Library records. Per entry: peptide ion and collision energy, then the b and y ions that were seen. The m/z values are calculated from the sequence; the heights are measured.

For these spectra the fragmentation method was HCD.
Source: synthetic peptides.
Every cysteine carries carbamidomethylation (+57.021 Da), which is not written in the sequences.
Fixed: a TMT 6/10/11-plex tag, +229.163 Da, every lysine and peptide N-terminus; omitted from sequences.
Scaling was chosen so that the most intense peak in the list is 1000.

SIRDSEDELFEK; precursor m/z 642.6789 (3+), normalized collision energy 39
293.697	50 = b3^2+
317.202	40 = b1
326.697	20 = y3^2+
351.211	210 = b4^2+
376.276	360 = y1
394.727	30 = b5^2+
430.286	50 = b2
459.248	120 = b6^2+
505.318	370 = y2
516.762	1000 = b7^2+
581.283	420 = b8^2+
586.387	20 = b3
637.825	190 = b9^2+
652.387	430 = y3
701.414	30 = b4
711.359	70 = b10^2+
765.471	120 = y4
775.880	70 = b11^2+
805.417	10 = y11^2+
894.513	160 = y5
917.489	20 = b6
1009.540	30 = y6
1032.516	70 = b7
1161.558	50 = b8
1225.615	20 = y8
1274.643	20 = b9

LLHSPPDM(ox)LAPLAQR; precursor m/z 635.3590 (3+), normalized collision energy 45
175.119	250 = y1
292.679	20 = y5^2+
297.202	170 = b3^2+
303.178	40 = y2
340.718	170 = b4^2+
343.254	880 = b1
374.215	80 = y3
389.245	110 = b5^2+
456.338	1000 = b2
487.299	70 = y4
495.285	60 = b7^2+
568.802	20 = b8^2+
584.352	470 = y5
593.397	270 = b3
655.389	220 = y6
680.429	170 = b4
709.389	20 = b11^2+
768.473	100 = y7
989.562	10 = b7

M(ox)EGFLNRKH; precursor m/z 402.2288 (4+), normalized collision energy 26
156.077	70 = y1
257.171	20 = y2^2+
299.526	30 = y5^3+
348.549	60 = y6^3+
367.556	20 = y7^3+
377.206	270 = b1
392.243	430 = y4^2+
448.785	1000 = y5^2+
484.280	40 = b8^3+
506.248	170 = b2
522.319	570 = y6^2+
550.830	270 = y7^2+
563.270	280 = b3
615.351	30 = y8^2+
710.338	110 = b4

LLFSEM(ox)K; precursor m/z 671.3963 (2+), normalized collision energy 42
343.254	1000 = b1
376.276	280 = y1
456.338	570 = b2
523.311	20 = y2
603.407	290 = b3
690.439	150 = b4
739.386	10 = y4
819.481	150 = b5

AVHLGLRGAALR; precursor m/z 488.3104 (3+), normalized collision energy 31
175.119	1000 = y1
269.171	610 = b3^2+
288.203	30 = y2
301.207	290 = b1
322.204	20 = y6^2+
325.713	90 = b4^2+
354.224	330 = b5^2+
359.240	40 = y3
378.746	30 = y7^2+
400.276	810 = b2
407.256	70 = y8^2+
410.766	30 = b6^2+
430.277	80 = y4
463.798	80 = y9^2+
487.299	400 = y5

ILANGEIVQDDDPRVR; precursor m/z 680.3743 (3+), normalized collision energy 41
175.119	110 = y1
215.648	10 = y3^2+
264.174	1000 = y4^2+
274.187	60 = y2
343.254	150 = b1
379.201	10 = y6^2+
456.338	160 = b2
527.341	320 = y4
641.418	80 = b4
642.368	20 = y5
698.440	130 = b5
757.395	10 = y6
827.482	300 = b6
940.567	50 = b7
1000.481	10 = y8
1039.635	10 = b8

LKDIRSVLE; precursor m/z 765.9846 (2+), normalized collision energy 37
148.060	20 = y1
261.145	30 = y2
343.254	80 = b1
542.866	70 = b5^2+
586.382	50 = b6^2+
594.861	10 = y8^2+
603.346	30 = y5
635.916	160 = b7^2+
692.458	120 = b8^2+
700.512	60 = b2
716.430	1000 = y6
815.539	870 = b3
831.457	30 = y7
928.623	20 = b4
1188.715	30 = y8

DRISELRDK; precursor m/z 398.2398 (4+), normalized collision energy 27
246.155	10 = y2^2+
251.153	160 = b2^2+
307.695	10 = b3^2+
324.206	10 = y3^2+
345.197	110 = b1
351.211	50 = b4^2+
367.219	100 = b7^3+
376.276	130 = y1
380.748	1000 = y4^2+
405.561	160 = b8^3+
415.732	760 = b5^2+
415.921	220 = y8^3+
445.269	100 = y5^2+
472.274	120 = b6^2+
488.785	380 = y6^2+
491.303	140 = y2
501.298	20 = b2
545.327	170 = y7^2+
550.325	30 = b7^2+

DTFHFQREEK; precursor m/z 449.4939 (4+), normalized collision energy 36
345.197	190 = b1
365.690	70 = b4^2+
376.276	140 = y1
395.735	40 = y4^2+
401.554	180 = y7^3+
439.224	20 = b5^2+
446.245	410 = b2
450.577	10 = y8^3+
459.764	220 = y5^2+
484.260	20 = y9^3+
503.253	30 = b6^2+
505.318	70 = y2
533.298	1000 = y6^2+
581.304	10 = b7^2+
593.313	510 = b3
601.828	330 = y7^2+
634.361	70 = y3
675.362	30 = y8^2+
725.886	10 = y9^2+
730.372	40 = b4

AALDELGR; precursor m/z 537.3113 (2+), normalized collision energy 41
175.119	510 = y1
232.140	110 = y2
301.207	290 = b1
345.224	410 = y3
372.244	350 = b2
474.267	680 = y4
485.328	220 = b3
589.294	80 = y5
600.355	1000 = b4
702.378	90 = y6
729.398	580 = b5
773.415	150 = y7
842.482	60 = b6

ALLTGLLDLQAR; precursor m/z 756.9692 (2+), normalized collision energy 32
175.119	182 = y1
301.207	364 = b1
414.291	364 = b2
487.299	1000 = y4
527.375	364 = b3
628.423	182 = b4
685.445	91 = b5
798.529	182 = b6
885.515	182 = y8
911.613	91 = b7
986.563	273 = y9
1026.640	545 = b8
1099.647	182 = y10
1212.731	182 = y11

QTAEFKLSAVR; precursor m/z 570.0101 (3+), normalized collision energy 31
120.081	30 = Imm-F
175.119	780 = y1
345.224	30 = y3
358.229	200 = b1
432.257	40 = y4
451.803	30 = y6^2+
459.276	110 = b2
525.337	470 = y7^2+
530.314	60 = b3
545.341	80 = y5
582.345	390 = b6^2+
589.858	60 = y8^2+
625.377	140 = y9^2+
638.887	220 = b7^2+
659.356	260 = b4
675.901	480 = y10^2+
682.403	290 = b8^2+
717.922	760 = b9^2+
767.456	1000 = b10^2+

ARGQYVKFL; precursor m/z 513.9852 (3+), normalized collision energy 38
229.158	20 = b2^2+
279.170	30 = y2
321.698	10 = b4^2+
403.230	20 = b5^2+
452.764	20 = b6^2+
514.330	1000 = b3
631.393	10 = b7^2+
636.428	80 = y3
735.497	30 = y4
805.452	10 = b5
898.560	10 = y5
904.520	20 = b6

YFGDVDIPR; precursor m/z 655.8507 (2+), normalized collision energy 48
175.119	1000 = y1
272.172	680 = y2
385.256	760 = y3
393.234	390 = b1
500.283	20 = y4
540.302	90 = b2
597.323	70 = b3
599.351	110 = y5
712.350	430 = b4
771.400	10 = y7
811.419	40 = b5
918.468	20 = y8
926.446	160 = b6